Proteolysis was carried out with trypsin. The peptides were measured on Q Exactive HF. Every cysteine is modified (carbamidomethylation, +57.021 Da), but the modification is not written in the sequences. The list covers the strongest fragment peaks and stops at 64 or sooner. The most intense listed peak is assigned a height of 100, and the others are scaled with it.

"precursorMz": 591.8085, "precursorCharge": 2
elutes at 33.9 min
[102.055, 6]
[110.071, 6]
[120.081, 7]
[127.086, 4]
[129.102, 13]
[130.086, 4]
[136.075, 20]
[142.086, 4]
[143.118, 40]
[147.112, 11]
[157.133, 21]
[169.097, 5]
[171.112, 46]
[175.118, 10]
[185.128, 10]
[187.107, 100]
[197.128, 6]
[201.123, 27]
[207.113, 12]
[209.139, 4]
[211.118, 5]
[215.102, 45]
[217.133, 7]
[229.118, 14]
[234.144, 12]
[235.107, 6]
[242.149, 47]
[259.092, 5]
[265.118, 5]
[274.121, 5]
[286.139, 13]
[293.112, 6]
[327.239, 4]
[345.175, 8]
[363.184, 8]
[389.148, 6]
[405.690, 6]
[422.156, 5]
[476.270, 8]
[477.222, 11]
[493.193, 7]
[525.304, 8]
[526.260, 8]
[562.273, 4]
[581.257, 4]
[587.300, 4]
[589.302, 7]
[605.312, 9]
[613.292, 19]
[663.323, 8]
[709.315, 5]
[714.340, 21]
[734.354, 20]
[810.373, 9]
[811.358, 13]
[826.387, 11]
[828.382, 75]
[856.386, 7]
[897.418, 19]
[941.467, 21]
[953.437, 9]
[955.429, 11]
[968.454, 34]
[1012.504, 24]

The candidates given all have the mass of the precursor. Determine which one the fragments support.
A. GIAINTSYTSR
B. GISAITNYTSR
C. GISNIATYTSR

Answer: A
Matched b and y ions stand at 9 for A, 4 for B and 4 for C.

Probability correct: 99%
Marked peaks: 136.075 (Y immonium); 143.118 (a2+); 171.112 (b2+); 175.118 (y1+); 242.149 (b3+); 405.690 (y7-H2O++); 526.260 (y4+); 613.292 (y5+); 714.340 (y6+); 810.373 (y7-H2O+); 811.358 (y7-NH3+); 828.382 (y7+); 941.467 (y8+); 1012.504 (y9+)